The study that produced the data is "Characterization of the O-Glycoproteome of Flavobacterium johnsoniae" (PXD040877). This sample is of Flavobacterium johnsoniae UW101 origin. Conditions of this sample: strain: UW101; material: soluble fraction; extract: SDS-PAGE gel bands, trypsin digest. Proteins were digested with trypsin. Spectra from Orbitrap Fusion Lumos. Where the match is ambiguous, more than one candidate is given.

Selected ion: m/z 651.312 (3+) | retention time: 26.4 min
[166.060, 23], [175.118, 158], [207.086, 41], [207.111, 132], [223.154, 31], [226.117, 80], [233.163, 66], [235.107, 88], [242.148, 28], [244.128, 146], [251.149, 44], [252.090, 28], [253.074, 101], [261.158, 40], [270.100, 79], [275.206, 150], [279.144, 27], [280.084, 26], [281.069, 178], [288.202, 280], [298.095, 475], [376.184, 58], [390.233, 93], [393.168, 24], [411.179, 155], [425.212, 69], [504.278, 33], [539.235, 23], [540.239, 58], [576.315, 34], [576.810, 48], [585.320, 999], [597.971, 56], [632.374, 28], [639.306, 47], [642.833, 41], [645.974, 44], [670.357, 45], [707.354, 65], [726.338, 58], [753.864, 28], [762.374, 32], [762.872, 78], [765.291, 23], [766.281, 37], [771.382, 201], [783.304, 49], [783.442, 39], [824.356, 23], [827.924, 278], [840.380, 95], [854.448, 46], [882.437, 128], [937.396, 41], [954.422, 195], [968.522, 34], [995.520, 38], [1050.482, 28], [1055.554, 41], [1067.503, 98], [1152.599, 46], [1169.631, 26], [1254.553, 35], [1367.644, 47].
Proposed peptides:
* C[+57.0215]HLQEDPSNAIRNEIR [good, 90%]
Monoisotopic mass: 1950.9330 Da
Ion assignments: 175.118: y1, 223.154: int(HL-CO), 242.148: int(LQ), 251.149: int(HL), 270.100: a2, 280.084: b2-H2O, 288.202: y2, 298.095: b2, 393.168: b3-H2O, 411.179: b3, 539.235: b4, 576.315: y10-H2O++, 576.810: y10-NH3++, 585.320: y10++, 597.971: y15+++, 642.833: y11++, 670.357: y5-NH3, 707.354: y12++, 762.374: y13-H2O++, 762.872: y13-NH3++, 765.291: b6-H2O, 766.281: b6-NH3, 771.382: y13++, 783.304: b6, 783.442: y6-NH3, 824.356: b14-NH3++, 827.924: y14++, 968.522: y8-NH3, 1055.554: y9-NH3, 1152.599: y10-NH3, 1169.631: y10
Apparently also in the isolation window: AYLNNSVDYSR, 2+, precursor 651.31. Ions: 235.107: b2, 425.212: y3, 540.239: y4, 639.306: y5, 726.338: y6, 840.380: y7, 954.422: y8, 1067.503: y9